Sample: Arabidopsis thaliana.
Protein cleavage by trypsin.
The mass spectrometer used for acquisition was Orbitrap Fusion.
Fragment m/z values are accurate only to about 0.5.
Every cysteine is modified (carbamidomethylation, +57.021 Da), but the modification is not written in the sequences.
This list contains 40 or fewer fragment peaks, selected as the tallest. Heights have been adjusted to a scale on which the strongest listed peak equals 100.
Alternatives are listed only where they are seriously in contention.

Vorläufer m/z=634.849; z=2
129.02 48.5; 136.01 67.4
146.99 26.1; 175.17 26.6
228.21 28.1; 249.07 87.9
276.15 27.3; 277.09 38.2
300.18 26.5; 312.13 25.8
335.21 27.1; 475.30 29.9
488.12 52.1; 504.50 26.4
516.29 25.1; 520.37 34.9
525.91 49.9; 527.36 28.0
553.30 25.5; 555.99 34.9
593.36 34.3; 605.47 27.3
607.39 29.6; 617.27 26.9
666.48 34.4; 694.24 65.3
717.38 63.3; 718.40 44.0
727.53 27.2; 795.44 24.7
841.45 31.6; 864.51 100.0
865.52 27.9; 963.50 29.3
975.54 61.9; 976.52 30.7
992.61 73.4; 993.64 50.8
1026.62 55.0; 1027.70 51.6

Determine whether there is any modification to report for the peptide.
None.

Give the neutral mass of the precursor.
1267.683 Da, from (m/z − 1.00728) × 2.

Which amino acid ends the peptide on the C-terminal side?
Lysine, written K.

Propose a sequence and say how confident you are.
YLQFLEEAKK - 99%

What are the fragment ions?
146.99 y1 +K | 475.30 y4 +EAK | 717.38 y6 +LE | 864.51 y7 +F | 992.61 y8 +Q | 277.09 b2 +YL | 129.02 y1-H2O | 249.07 a2 | 865.52 y7 iso1 | 993.64 y8 iso1

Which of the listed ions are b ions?
b2.

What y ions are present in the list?
y1, y4, y6, y7 and y8.